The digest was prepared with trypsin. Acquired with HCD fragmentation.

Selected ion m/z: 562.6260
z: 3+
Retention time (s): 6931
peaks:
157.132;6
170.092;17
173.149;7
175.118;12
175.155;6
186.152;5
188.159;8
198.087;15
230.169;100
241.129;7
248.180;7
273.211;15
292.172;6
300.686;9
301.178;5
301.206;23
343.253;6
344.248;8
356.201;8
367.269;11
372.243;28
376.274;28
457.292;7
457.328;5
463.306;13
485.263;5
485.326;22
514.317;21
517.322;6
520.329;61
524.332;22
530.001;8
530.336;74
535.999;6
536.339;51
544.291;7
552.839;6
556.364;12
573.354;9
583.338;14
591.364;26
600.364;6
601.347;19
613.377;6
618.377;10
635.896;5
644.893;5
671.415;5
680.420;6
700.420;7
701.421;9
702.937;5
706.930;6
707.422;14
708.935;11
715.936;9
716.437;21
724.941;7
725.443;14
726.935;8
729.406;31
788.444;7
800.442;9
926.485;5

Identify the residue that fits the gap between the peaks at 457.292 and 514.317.
The step is 57.025; glycine (G) has residue mass 57.021 and matches it.

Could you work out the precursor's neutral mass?
Subtract 1.00728 from the m/z and multiply the result by 3: 1684.856 Da.

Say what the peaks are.
376.274,y(1) +K[TMT6plex]
463.306,y(2) +S
520.329,y(3) +G
591.364,y(4) +A
343.253,b(1) +[TMT6plex]-I
457.292,b(3) +GG
514.317,b(4) +G
601.347,b(5) +S
729.406,b(6) +Q
800.442,b(7) +A
573.354,y(4)-H2O
788.444,y(7)-H3PO4
583.338,b(5)-H2O
926.485,b(9)-H3PO4
230.169,whole tag

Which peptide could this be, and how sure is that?
[TMT6plex]-IGGGSQAGS[Phospho]AAGSK[TMT6plex] (99%)